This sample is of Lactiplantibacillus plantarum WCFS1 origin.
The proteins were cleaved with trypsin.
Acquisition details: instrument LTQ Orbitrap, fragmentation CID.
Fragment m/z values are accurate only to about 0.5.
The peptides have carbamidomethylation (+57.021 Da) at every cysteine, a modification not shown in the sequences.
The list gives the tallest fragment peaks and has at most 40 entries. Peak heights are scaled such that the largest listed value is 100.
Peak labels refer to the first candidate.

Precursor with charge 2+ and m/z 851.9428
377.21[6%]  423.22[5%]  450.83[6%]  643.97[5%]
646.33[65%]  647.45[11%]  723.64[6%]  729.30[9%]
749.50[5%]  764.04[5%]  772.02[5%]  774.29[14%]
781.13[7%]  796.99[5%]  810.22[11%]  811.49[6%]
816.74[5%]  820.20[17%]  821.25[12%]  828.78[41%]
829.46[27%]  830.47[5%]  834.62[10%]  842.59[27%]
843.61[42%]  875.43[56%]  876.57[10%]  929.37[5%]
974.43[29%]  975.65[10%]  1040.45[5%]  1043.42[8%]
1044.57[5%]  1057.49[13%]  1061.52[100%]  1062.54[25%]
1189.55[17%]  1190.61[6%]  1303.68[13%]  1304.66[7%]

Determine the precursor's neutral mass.
Result 1701.871 Da; calc: (m/z − 1.00728) × 2.

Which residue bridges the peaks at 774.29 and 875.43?
The separation is 101.14, consistent with threonine (T) at residue mass 101.05.

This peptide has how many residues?
It has 17 residues.

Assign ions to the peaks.
377.21  y3
646.33  y6
774.29  y7
875.43  y8
974.43  y9
1061.52  y10
1189.55  y11
1303.68  y12
723.64  y14(2+)
781.13  y15(2+)
729.30  b8
929.37  b10
1057.49  b11
1043.42  y10-18
772.02  y15-18(2+)
811.49  b9-17
1040.45  b11-17
647.45  y6 M+1
876.57  y8 M+1
1062.54  y10 M+1
1190.61  y11 M+1
1304.66  y12 M+1

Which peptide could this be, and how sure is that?
AAS(+27.99)AANKSVTQPTATTR
Match confidence: highly likely
Not ruled out: nothing close

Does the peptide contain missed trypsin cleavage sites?
Count: 1. Location: after K7.

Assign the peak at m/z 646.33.
m/z 646.33 is identified as y6, representing the last 6 residues (PTATTR), charge 1+.